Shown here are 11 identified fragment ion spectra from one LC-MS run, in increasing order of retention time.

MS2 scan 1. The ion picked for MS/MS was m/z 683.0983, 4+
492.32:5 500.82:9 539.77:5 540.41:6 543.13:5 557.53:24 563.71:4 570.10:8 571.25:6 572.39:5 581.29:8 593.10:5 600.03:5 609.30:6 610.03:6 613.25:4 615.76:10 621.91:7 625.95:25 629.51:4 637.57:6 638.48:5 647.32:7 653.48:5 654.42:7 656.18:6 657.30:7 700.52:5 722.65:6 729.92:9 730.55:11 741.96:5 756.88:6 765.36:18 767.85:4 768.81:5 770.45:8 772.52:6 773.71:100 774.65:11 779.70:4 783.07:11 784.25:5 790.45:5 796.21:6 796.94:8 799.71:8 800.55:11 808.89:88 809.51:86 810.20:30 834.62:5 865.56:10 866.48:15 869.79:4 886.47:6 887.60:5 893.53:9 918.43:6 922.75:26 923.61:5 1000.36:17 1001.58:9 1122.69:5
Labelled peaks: 729.92 (y12^2+), 773.71 (y13^2+), 808.89 (y14^2+), 865.56 (y15^2+), 922.75 (y16^2+), 886.47 (b8), 1000.36 (b9), 500.82 (b9^2+), 557.53 (b10^2+)
Interpretation: DDLKNNGENIASLQTEIEKKRAEN
Est. probability: 90%
Elemental formula: C112H189N35O44
Monoisotopic mass: 2728.3628 Da
Precursor neutral mass: 2728.364 Da
Residues whose order the peaks leave open: D1-E8, L13-N24

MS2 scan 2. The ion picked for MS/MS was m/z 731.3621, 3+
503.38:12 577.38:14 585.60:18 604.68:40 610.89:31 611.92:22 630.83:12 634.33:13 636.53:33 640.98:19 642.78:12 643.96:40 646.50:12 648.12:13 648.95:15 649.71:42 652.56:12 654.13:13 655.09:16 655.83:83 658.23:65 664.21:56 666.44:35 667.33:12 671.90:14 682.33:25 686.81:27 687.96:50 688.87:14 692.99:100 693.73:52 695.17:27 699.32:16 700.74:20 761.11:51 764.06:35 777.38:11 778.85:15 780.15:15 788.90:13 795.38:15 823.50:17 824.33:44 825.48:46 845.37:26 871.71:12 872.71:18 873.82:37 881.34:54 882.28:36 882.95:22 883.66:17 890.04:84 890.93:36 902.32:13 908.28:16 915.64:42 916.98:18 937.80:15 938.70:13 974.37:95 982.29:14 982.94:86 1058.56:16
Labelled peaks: 503.38 (y5), 666.44 (y6), 795.38 (y7), 908.28 (y8), 761.11 (y13^2+), 825.48 (y14^2+), 890.04 (y15^2+), 636.53 (y16^3+), 982.94 (y17^2+), 1058.56 (b9), 642.78 (b11^2+), 699.32 (b12^2+), 764.06 (b13^2+), 845.37 (b14^2+), 873.82 (b15^2+), 664.21 (b17^3+), 687.96 (b18^3+), 777.38 (y7-H2O), 667.33 (y6 iso1)
Interpretation: DIGKEETREPEIEYGKDAL
Est. probability: 99%
Elemental formula: C94H150N24O36
Monoisotopic mass: 2191.0645 Da
Precursor neutral mass: 2191.064 Da
Residues whose order the peaks leave open: D1-I2, T7-E9, P10-E11, K16-D17

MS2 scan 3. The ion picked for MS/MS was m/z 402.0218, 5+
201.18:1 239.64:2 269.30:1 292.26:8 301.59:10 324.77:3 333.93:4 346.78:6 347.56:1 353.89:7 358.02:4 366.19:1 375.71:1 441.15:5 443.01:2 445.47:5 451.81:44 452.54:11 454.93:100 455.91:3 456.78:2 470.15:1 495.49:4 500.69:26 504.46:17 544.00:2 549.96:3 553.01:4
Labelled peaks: 346.78 (y5^2+), 454.93 (y7^2+), 504.46 (y8^2+), 553.01 (y9^2+), 353.89 (b6^2+), 451.81 (b8^2+), 301.59 (b8^3+), 500.69 (b9^2+), 549.96 (b10^2+)
Interpretation: DIHSPRVPPVSEFKERI
Est. probability: 99%
Elemental formula: C90H144N26O26
Monoisotopic mass: 2005.0745 Da
Precursor neutral mass: 2005.073 Da
Residues whose order the peaks leave open: D1-R6, V7-P8, S11-E12, F13-I17

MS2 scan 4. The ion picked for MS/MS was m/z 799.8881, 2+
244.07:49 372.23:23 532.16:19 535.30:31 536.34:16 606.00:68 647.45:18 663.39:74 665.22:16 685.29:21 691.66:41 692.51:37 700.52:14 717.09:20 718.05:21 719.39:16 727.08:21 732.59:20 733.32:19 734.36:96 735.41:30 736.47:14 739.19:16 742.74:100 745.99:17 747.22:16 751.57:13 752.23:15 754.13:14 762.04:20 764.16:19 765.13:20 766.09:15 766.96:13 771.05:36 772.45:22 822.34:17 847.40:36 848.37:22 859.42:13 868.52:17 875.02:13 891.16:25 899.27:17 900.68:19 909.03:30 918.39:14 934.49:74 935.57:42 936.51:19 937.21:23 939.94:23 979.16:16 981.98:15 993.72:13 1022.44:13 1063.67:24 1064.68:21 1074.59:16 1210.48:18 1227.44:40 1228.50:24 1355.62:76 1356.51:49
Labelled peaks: 244.07 (y2), 372.23 (y3), 535.30 (y4), 663.39 (y5), 734.36 (y6), 847.40 (y7), 934.49 (y8), 1063.67 (y9), 606.00 (y10^2+), 691.66 (y12^2+), 742.74 (y13^2+), 665.22 (b6), 752.23 (b7), 1227.44 (b11), 1355.62 (b12), 918.39 (b9-H2O), 1210.48 (b11-NH3 or y10), 735.41 (y6 iso1), 848.37 (y7 iso1), 935.57 (y8 iso1), 1228.50 (b11 iso1), 1356.51 (b12 iso1)
Interpretation: DTGDFESIAKYKPQ
Est. probability: 99%
Elemental formula: C71H107N17O25
Monoisotopic mass: 1597.7624 Da
Precursor neutral mass: 1597.762 Da
Residues whose order the peaks leave open: G3-D4, P13-Q14

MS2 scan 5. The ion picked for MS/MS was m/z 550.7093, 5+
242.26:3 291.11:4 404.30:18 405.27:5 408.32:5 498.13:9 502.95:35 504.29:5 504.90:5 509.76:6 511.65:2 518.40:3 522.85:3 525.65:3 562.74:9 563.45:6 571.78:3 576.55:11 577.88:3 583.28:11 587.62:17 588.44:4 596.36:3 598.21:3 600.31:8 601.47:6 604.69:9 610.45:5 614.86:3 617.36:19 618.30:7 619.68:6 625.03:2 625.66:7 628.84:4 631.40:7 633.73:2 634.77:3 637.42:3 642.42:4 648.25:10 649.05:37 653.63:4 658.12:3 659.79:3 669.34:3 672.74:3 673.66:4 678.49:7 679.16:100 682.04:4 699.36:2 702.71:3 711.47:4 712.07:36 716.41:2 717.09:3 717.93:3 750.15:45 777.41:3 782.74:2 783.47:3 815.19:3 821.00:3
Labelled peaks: 291.11 (y3), 404.30 (y4), 617.36 (y6), 498.13 (b4), 712.07 (b18^3+), 750.15 (b19^3+), 679.16 (y18^3+ or b17^3+), 405.27 (y4 iso1), 618.30 (y6 iso1)
Interpretation: DRLLFAVPKKGRLYESC(cam)VNVLKGS
Est. probability: 90%
Elemental formula: C123H205N35O34S
Monoisotopic mass: 2748.5109 Da
Precursor neutral mass: 2748.510 Da
Residues whose order the peaks leave open: D1-L4, F5-V18, K22-S24

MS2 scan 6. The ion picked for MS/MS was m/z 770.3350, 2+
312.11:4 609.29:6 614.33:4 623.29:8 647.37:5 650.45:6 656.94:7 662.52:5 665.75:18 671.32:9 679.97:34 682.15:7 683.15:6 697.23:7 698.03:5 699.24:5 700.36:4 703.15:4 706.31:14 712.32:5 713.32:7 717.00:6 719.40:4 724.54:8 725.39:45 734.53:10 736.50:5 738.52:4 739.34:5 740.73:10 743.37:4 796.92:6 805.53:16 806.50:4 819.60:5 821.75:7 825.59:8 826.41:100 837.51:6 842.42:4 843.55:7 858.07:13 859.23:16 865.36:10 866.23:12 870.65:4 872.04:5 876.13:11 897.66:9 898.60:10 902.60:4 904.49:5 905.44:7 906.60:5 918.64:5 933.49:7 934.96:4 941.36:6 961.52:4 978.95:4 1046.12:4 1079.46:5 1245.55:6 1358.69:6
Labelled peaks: 647.37 (y5), 905.44 (y7), 1079.46 (y9), 1245.55 (b11), 1358.69 (b12), 679.97 (b12^2+), 312.11 (b3-H2O), 865.36 (a8), 906.60 (y7 iso1)
Interpretation: DTLMSSEESHQLY
Est. probability: 90%
Elemental formula: C64H98N16O26S
Monoisotopic mass: 1538.6559 Da
Precursor neutral mass: 1538.655 Da
Residues whose order the peaks leave open: D1-M4, S9-Q11

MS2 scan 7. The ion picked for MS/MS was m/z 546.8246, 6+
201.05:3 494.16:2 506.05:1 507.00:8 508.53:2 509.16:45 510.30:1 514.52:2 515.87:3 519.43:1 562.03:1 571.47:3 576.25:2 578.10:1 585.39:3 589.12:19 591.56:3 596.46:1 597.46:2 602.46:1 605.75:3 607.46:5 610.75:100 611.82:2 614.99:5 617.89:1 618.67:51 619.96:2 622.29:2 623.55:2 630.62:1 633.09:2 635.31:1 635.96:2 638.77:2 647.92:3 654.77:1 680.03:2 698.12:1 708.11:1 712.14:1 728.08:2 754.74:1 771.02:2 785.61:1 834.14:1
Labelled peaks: 507.00 (b9^2+), 201.05 (a2)
Interpretation: DIPGVRFKVVKVAGVGLSALFHEKKEKPRA
Est. probability: 90%
Elemental formula: C151H251N43O38
Monoisotopic mass: 3274.9030 Da
Precursor neutral mass: 3274.904 Da
Residues whose order the peaks leave open: D1-V9, V10-A30

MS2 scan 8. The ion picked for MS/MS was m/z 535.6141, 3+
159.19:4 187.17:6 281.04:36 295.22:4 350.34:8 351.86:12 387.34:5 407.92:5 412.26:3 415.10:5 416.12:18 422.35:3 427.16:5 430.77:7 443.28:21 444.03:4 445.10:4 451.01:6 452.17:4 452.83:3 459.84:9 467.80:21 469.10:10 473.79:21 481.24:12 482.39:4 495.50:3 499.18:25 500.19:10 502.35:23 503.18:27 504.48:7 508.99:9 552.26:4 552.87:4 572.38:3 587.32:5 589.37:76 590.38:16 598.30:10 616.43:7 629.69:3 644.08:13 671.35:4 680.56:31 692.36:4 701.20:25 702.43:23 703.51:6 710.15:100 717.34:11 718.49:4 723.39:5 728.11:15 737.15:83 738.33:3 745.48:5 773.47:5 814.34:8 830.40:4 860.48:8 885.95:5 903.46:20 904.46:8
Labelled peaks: 502.35 (y4), 589.37 (y5), 295.22 (y5^2+), 702.43 (y6), 351.86 (y6^2+), 773.47 (y7), 387.34 (y7^2+), 860.48 (y8), 430.77 (y8^2+), 504.48 (y9^2+), 710.15 (y13^2+), 187.17 (b2), 499.18 (b5), 598.30 (b6), 903.46 (b9), 508.99 (b10^2+), 552.26 (b11^2+), 616.43 (b12^2+), 680.56 (b13^2+), 737.15 (b14^2+), 481.24 (b5-H2O), 443.28 (b9-H2O^2+), 728.11 (b14-H2O^2+), 159.19 (a2), 482.39 (b5-H2O iso1), 500.19 (b5 iso1), 590.38 (y5 iso1), 703.51 (y6 iso1), 904.46 (b9 iso1)
Interpretation: DAPSQVFSAISKQLN
Est. probability: 99%
Elemental formula: C70H113N19O24
Monoisotopic mass: 1603.8206 Da
Precursor neutral mass: 1603.820 Da
Residues whose order the peaks leave open: D1-A2, P3-Q5

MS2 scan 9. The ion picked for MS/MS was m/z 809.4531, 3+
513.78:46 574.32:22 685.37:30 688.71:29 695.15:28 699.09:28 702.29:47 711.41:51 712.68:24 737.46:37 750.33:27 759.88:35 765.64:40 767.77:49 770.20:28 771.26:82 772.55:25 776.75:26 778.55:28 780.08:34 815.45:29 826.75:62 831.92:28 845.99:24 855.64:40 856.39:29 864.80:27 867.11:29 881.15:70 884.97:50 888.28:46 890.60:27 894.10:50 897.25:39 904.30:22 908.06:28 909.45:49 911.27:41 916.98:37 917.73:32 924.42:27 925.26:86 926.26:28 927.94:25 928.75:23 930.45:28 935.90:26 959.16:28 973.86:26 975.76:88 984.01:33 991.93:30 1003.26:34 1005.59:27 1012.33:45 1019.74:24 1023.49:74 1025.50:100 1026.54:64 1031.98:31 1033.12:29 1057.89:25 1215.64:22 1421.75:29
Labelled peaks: 574.32 (y5), 702.29 (y6), 815.45 (y7), 1025.50 (y9), 1421.75 (y12), 711.41 (y12^2+), 767.77 (y13^2+), 831.92 (y14^2+), 925.26 (y16^2+), 975.76 (y17^2+), 1031.98 (y18^2+), 688.71 (y18^3+), 771.26 (y20^3+), 1005.59 (b9), 1215.64 (b11), 750.33 (b13^2+), 1019.74 (b18^2+), 1026.54 (y9 iso1)
Interpretation: DTFLTGEKIPLWPLLQKGRDV
Est. probability: 99%
Elemental formula: C113H180N28O31
Monoisotopic mass: 2425.3369 Da
Precursor neutral mass: 2425.337 Da
Residues whose order the peaks leave open: T2-F3, G6-E7, P10-L11, K17-G18, R19-V21

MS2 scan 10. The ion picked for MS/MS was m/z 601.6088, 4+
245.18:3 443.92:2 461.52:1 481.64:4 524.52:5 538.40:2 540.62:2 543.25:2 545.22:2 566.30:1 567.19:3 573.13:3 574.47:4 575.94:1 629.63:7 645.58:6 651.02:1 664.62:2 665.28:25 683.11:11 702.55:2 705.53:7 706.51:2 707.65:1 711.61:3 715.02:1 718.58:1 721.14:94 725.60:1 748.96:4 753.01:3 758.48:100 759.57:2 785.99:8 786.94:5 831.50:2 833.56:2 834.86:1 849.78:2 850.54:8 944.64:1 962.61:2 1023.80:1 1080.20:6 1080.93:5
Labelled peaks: 245.18 (y2), 705.53 (y6), 833.56 (y7), 573.13 (b11^2+), 665.28 (b13^2+), 785.99 (b15^2+), 683.11 (b19^3+), 1080.20 (b20^2+), 758.48 (b21^3+), 706.51 (y6 iso1)
Interpretation: DGLKSRVVFAALALEQPHILLL
Est. probability: 90%
Elemental formula: C112H187N29O29
Monoisotopic mass: 2402.4050 Da
Precursor neutral mass: 2402.406 Da
Residues whose order the peaks leave open: D1-A11, L12-A13, L14-E15, P17-I19

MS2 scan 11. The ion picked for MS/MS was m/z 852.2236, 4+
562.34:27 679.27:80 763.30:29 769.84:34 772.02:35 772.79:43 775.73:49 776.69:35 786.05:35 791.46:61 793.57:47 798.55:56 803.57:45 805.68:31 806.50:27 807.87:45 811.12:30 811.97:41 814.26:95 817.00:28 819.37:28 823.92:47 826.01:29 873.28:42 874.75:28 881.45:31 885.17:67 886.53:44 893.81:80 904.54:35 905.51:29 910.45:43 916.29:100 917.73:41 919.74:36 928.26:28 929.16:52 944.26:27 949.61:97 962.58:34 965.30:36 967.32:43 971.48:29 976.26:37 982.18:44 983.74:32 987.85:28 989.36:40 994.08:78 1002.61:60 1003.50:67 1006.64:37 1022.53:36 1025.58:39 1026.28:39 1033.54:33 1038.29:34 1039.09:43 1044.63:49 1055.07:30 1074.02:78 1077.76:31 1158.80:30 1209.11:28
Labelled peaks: 893.81 (y16^2+), 929.16 (y17^2+), 1002.61 (y18^2+), 1038.29 (y19^2+), 1158.80 (y22^2+), 1209.11 (y23^2+), 562.34 (b5), 989.36 (b9), 811.12 (b16^2+), 971.48 (b9-H2O)
Interpretation: DEM(ox)AVVKLSTGIAAFAKDADTLRTILKAKLEA
Est. probability: 99%
Elemental formula: C150H257N39O48S
Monoisotopic mass: 3404.8589 Da
Precursor neutral mass: 3404.865 Da
Residues whose order the peaks leave open: D1-V5, V6-S9, G11-A13, K17-A32

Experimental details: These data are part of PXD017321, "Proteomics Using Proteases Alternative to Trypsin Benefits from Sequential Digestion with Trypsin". The sample comes from Schizosaccharomyces pombe OY26. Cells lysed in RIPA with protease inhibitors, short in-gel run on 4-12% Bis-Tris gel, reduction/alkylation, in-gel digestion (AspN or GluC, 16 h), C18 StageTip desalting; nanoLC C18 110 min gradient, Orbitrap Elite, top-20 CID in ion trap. Recorded for this sample: strain: oy26; material: whole cell lysate; extract: in-gel digest with AspN. Digestion enzyme: Asp-N. Instrument: LTQ Orbitrap Elite, CID. Fragment tolerance: 0.5 m/z.